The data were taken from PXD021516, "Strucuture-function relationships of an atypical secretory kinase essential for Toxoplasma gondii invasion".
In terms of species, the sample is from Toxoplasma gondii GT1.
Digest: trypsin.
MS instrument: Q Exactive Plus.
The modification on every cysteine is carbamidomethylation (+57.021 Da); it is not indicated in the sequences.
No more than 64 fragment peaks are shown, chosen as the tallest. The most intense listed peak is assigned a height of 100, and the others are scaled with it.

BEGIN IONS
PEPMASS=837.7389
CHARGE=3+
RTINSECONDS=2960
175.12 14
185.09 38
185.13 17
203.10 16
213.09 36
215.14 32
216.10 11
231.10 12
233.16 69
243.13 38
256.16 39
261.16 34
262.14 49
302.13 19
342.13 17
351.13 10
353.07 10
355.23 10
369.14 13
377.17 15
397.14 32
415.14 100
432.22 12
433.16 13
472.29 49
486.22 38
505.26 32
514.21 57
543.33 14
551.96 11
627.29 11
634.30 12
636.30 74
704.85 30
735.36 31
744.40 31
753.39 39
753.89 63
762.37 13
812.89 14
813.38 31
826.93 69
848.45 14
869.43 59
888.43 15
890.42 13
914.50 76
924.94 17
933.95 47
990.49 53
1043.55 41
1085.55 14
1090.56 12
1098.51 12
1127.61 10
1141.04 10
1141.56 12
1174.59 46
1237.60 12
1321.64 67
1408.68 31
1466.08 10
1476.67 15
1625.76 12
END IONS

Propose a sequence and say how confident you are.
ETSDVIELTDGNFNQLVMKDDK, probability 99%

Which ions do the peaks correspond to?
203.10 a2, 213.09 b2-H2O, 231.10 b2, 262.14 y2, 302.13 internal SDV, 377.17 y3, 415.14 b4-H2O, 433.16 b4, 505.26 y4, 514.21 b5-H2O, 627.29 b6-H2O, 636.30 y5, 704.85 y12²⁺, 735.36 y6, 762.37 y13²⁺, 812.89 y14²⁺, 848.45 y7, 869.43 y15²⁺, 924.94 y16-H2O²⁺, 933.95 y16²⁺, 990.49 y17²⁺, 1090.56 y9, 1141.04 y20²⁺, 1408.68 y12
Further peaks fit a co-eluting peptide: IAAVFMEGLNSAPLSR [z=2] - 175.12 y1, 185.13 b2, 256.16 b3, 355.23 b4, 472.29 y4, 744.40 y7, 914.50 y9, 1043.55 y10, 1174.59 y11